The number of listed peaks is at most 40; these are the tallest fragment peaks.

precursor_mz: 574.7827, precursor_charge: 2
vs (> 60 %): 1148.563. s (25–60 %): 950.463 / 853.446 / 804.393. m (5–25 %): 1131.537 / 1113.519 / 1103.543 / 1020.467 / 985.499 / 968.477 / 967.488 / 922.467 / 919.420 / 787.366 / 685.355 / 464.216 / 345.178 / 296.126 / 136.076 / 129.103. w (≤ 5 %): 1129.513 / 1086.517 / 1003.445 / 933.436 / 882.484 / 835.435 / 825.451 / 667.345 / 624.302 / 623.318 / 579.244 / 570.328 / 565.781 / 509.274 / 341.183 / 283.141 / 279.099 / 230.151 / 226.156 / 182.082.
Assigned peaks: 182.082 [y1 +Y], 296.126 [y2 +N], 464.216 [y4 +PA], 579.244 [y5 +D], 804.393 [y7 +PK], 919.420 [y8 +D], 1020.467 [y9 +T], 230.151 [b2 +KT], 345.178 [b3 +D], 570.328 [b5 +PK], 685.355 [b6 +D], 853.446 [b8 +PA], 967.488 [b9 +N], 279.099 [y2-NH3], 787.366 [y7-NH3], 1003.445 [y9-NH3], 667.345 [b6-H2O], 835.435 [b8-H2O], 950.463 [b9-NH3], 825.451 [a8], 565.781 [parent-H2O²⁺], 1148.563 [parent], 226.156 [PK internal], 283.141 [PAN internal], 341.183 [DPK internal], 509.274 [PKDPA internal], 623.318 [PKDPAN internal], 136.076 [Y immonium]
First choice: KTDPKDPANY [0.99]
PTMs: none
Formula: C50H77N13O18
Monoisotopic mass: 1147.5510 Da
Error: -0.1 ppm
Intensity explained: 80%
Bonds covered: 7 of 9
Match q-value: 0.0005
Protein match: Ubiquitin carboxyl-terminal hydrolase 7 (USP7, Q93009)
Location: 439-448
Organism: Homo sapiens
Order not fixed by the main ion series: P4-K5, P7-A8

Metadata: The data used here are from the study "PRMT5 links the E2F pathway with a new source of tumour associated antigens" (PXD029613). Material from Homo sapiens was analysed. Experimental condition: strain: HCT116; material: colon cancer cells. The peptides were measured without protease digestion. Mass spectrometer: Orbitrap Fusion Lumos.